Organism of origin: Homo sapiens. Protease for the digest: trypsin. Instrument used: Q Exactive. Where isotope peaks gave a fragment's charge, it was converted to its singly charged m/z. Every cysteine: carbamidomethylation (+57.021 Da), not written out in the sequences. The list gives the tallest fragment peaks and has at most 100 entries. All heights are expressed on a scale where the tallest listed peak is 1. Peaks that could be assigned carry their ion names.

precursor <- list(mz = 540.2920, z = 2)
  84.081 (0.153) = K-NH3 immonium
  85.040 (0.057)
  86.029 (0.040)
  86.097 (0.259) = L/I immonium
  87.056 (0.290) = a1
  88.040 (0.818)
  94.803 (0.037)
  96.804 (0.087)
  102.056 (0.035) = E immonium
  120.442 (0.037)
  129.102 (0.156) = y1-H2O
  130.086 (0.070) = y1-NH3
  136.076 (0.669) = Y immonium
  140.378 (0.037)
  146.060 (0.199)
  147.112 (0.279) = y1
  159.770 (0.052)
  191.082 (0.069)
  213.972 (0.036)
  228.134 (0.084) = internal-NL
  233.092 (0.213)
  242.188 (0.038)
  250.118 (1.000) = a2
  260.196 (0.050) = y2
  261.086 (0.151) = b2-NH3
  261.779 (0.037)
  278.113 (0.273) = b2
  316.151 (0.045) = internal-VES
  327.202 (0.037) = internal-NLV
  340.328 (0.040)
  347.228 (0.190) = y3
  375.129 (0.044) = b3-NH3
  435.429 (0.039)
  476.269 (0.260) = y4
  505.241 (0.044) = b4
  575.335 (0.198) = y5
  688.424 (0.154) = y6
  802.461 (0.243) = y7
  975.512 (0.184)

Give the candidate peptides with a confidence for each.
NYNLVESLK
How sure: very high

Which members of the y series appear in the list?
y1, y2, y3, y4, y5, y6 and y7.

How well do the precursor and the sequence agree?
Theory gives m/z 540.2902; the error is then +3.3 ppm.

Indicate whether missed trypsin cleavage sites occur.
Zero.

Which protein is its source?
Heparin cofactor 2 (SERPIND1, P05546), residues 402 to 410.